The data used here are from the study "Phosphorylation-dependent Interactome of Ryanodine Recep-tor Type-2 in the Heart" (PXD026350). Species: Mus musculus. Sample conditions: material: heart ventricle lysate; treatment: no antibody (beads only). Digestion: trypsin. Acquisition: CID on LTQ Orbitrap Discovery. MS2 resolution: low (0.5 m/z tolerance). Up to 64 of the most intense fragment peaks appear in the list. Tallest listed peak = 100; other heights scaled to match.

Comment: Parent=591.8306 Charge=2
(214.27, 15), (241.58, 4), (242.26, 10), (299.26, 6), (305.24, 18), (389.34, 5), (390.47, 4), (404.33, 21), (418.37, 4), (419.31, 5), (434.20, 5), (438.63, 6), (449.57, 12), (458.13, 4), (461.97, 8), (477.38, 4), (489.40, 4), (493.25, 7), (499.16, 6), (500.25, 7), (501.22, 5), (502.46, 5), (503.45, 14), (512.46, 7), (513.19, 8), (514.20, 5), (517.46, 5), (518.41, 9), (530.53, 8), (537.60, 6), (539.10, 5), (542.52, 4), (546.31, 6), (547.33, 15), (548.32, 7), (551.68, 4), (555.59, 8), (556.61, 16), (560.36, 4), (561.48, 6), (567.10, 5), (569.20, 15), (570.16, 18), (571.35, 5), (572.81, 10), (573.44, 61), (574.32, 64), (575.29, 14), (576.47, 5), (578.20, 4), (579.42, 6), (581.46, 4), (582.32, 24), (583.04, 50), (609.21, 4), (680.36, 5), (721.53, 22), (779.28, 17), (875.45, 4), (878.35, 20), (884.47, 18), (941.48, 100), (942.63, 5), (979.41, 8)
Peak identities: 941.48 is y9, 574.32 is y6, 583.04 is precursor-H2O^2, 721.53 is y7, 404.33 is y4, 878.35 is b8, 884.47 is y8, 305.24 is y3, 779.28 is b7, 214.27 is a2, 503.45 is y5, 575.29 is y6+i, 242.26 is b2, 461.97 is b4, 979.41 is b9, 299.26 is b3, 680.36 is b6, 434.20 is a4, 942.63 is y9+i, 609.21 is b5
Peptide: (cam)-ALGYFAVVTGK
Chance of being right: 70%
Next best: anything else, 30%